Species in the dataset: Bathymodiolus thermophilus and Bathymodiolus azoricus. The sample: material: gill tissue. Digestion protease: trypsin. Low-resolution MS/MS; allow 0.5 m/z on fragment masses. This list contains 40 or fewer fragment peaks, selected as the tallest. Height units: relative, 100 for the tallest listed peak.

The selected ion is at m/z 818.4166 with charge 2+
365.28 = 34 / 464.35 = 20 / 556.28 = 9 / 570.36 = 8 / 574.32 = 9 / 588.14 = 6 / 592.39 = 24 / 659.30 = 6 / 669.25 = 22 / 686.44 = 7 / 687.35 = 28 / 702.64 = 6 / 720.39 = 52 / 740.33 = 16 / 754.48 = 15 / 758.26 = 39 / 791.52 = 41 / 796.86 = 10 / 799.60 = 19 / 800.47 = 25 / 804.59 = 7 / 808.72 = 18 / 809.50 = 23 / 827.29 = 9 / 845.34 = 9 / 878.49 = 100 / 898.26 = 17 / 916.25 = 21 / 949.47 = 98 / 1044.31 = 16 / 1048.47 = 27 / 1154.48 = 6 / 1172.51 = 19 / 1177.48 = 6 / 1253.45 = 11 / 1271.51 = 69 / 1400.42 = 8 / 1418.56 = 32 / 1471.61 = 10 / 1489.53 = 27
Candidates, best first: {"ITEDEVASAQQVFAK": "firm, 99%"}
Modified residues: none; Chemical formula: C71H114N18O26; Share of listed intensity explained: 87%; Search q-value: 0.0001; Measured neutral mass: 1634.819 Da; Residues whose order the peaks leave open: I1-D4
Fragment assignments:
365.28 = 34 y3 / 464.35 = 20 y4 / 556.28 = 9 n/a / 570.36 = 8 b5-H2O / 574.32 = 9 y5-H2O / 588.14 = 6 b5 / 592.39 = 24 y5 / 659.30 = 6 a6 / 669.25 = 22 b6-H2O / 686.44 = 7 n/a / 687.35 = 28 b6 / 702.64 = 6 n/a / 720.39 = 52 y6 / 740.33 = 16 b7-H2O / 754.48 = 15 n/a / 758.26 = 39 b7 / 791.52 = 41 y7 / 796.86 = 10 n/a / 799.60 = 19 n/a / 800.47 = 25 n/a / 804.59 = 7 n/a / 808.72 = 18 n/a / 809.50 = 23 precursor-H2O(2+) / 827.29 = 9 b8-H2O / 845.34 = 9 b8 / 878.49 = 100 y8 / 898.26 = 17 b9-H2O / 916.25 = 21 b9 / 949.47 = 98 y9 / 1044.31 = 16 b10 / 1048.47 = 27 y10 / 1154.48 = 6 b11-H2O / 1172.51 = 19 b11 / 1177.48 = 6 y11 / 1253.45 = 11 b12-H2O / 1271.51 = 69 b12 / 1400.42 = 8 n/a / 1418.56 = 32 b13 / 1471.61 = 10 b14-H2O / 1489.53 = 27 b14